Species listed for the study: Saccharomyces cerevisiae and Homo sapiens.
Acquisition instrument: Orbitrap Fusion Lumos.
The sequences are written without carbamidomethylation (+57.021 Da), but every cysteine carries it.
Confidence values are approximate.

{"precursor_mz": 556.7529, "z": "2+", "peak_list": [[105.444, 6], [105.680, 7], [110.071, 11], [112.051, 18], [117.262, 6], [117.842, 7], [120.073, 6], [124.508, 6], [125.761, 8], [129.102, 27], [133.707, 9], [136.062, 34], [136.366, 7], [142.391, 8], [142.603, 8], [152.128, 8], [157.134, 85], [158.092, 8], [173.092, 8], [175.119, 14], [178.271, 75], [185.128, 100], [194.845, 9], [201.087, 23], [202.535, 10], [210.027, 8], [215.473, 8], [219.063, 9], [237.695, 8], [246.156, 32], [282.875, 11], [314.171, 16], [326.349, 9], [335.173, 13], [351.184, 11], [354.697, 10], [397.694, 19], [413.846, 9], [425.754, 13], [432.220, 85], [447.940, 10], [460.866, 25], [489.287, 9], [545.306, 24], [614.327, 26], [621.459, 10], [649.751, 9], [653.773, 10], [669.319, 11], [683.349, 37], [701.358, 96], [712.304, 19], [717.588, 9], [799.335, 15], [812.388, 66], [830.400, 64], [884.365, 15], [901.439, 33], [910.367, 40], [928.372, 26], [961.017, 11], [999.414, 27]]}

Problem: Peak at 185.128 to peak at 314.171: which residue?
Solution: Between the peaks lies a gap of 129.043, matching glutamate (E), for which the residue mass is 129.043.

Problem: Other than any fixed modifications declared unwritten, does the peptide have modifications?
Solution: Yes, the peptide has phosphorylation on S5.

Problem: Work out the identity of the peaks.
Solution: y1 = 175.119, y2 = 246.156, y4 = 432.220, y5 = 545.306, y6 = 712.304, y7 = 799.335, y8 = 928.372, y9 = 999.414, b2 = 185.128, b3 = 314.171, y1-NH3 = 158.092, y6-H3PO4 = 614.327, y7-H3PO4 = 701.358, y7-H3PO4++ = 351.184, y8-H3PO4 = 830.400, y8-H2O = 910.367, y9-H3PO4 = 901.439, a2 = 157.134, int. AE-CO = 173.092, int. AE = 201.087

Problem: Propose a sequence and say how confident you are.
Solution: LAESS(+79.97)IGEAR - 0.99

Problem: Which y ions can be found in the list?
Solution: y1, y2, y4, y5, y6, y7, y8 and y9.

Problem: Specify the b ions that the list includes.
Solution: b2 and b3.

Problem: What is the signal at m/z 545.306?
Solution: m/z: 545.306 | Ion: y5 | Description: the last 5 residues (IGEAR), charge 1+

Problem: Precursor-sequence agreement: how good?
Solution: Error +0.2 ppm vs. calculated m/z 556.7528.